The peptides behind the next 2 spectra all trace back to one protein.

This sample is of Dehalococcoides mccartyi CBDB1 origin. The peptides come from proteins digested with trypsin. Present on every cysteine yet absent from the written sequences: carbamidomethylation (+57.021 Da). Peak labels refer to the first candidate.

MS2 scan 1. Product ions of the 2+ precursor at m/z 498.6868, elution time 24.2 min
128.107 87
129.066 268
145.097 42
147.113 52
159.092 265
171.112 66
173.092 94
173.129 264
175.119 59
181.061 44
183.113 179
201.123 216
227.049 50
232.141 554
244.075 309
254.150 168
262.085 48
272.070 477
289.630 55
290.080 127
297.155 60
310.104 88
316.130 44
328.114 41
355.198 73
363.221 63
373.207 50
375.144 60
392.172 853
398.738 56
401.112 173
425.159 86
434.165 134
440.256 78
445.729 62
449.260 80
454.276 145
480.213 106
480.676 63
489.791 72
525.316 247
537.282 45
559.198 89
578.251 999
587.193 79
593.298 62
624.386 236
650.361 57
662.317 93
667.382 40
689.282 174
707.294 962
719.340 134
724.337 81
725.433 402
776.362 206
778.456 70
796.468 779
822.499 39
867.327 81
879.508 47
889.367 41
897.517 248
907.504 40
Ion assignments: {"y4": 578.251, "y5": 707.294, "y3": 392.172, "y2": 232.141, "b2-H2O": 272.070, "immonium W": 159.092, "y5-H2O": 689.282, "b3-H2O": 401.112, "y6++": 434.165, "b2": 290.080, "y6-H2O++": 425.159, "y6": 867.327, "b4-H2O": 587.193, "y3-NH3": 375.144, "y1": 175.119, "y4++": 289.630, "a2": 262.085, "int. EW": 316.130}
Call: ECEWCGR, almost certain, 99%
Probably co-isolated: VTATVAGHIK [z=2] - y1 147.113, b2 201.123, b4 373.207, y4 454.276, y5 525.316, y6 624.386, y7 725.433, y8 796.468, y9 897.517

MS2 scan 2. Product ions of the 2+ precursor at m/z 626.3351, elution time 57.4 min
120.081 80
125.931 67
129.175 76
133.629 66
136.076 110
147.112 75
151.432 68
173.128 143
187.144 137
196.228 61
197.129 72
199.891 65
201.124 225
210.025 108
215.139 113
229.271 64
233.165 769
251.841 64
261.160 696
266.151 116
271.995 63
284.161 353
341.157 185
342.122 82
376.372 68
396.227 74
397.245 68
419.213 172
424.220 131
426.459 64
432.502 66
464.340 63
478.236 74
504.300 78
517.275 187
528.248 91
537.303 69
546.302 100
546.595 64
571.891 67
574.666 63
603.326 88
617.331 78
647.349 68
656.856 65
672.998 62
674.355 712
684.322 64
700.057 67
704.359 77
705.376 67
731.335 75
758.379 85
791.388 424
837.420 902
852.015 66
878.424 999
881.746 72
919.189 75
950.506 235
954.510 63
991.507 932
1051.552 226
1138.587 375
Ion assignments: {"y7": 837.420, "y6": 674.355, "y10": 1138.587, "b3-H2O": 284.161, "y8": 950.506, "y9": 1051.552, "b2": 201.124, "y9-H2O++": 517.275, "y7++": 419.213, "a2": 173.128, "immonium Y": 136.076, "int. PVAME": 528.248, "prec-H2O++": 617.331, "y1": 147.112, "y4": 478.236, "b4-H2O": 397.245}
Call: ISTIYPVAMEK, almost certain, 99%

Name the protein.
Elongation factor Tu (tuf, Q3ZXX3).

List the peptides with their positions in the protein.
ECEWCGR (187-193), ISTIYPVAMEK (367-377).

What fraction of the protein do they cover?
18 of 400 residues, which is 4%.